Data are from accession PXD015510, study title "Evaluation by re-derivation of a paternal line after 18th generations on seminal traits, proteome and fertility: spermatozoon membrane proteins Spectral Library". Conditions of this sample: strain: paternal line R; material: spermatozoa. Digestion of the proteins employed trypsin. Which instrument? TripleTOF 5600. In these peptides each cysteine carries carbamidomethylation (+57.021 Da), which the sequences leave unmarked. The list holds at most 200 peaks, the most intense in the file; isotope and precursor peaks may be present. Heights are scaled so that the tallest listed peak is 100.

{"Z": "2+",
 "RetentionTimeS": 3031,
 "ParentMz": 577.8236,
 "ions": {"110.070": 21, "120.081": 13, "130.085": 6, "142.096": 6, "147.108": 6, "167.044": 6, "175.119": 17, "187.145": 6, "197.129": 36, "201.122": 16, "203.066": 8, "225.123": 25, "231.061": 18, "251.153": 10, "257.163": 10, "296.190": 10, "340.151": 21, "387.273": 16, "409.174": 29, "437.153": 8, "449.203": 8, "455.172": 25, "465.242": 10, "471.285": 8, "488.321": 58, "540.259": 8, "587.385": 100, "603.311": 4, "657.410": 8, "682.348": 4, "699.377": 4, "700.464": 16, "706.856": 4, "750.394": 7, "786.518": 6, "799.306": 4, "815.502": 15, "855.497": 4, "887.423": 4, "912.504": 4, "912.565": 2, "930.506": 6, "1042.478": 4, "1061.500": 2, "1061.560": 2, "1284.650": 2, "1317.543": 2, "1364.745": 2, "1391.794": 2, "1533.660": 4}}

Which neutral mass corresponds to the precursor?
(m/z − 1.00728) × 2 = 1153.633 Da.

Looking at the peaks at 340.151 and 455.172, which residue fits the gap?
For a gap of 115.021, the match is aspartate (D), with residue mass 115.027.

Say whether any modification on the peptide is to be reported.
The answer is yes: cyclisation to pyroglutamate on the N-terminus.

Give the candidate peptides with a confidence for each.
[Gln->pyro-Glu]-QIDDIVTLVR [0.99]

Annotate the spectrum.
y1 = 175.119, a2 = 197.129, internal VT = 201.122, internal DD-CO = 203.066, b2 = 225.123, internal DD = 231.061, y2-NH3 = 257.163, b3 = 340.151, y3 = 387.273, b4 = 455.172, y4-NH3 = 471.285, y4 = 488.321, y5 = 587.385, y6 = 700.464, y7 = 815.502, y8-H2O = 912.504

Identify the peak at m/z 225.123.
The peak at m/z 225.123 belongs to b2, i.e. the first 2 residues (QI), charge 1+.

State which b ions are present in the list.
b2, b3 and b4.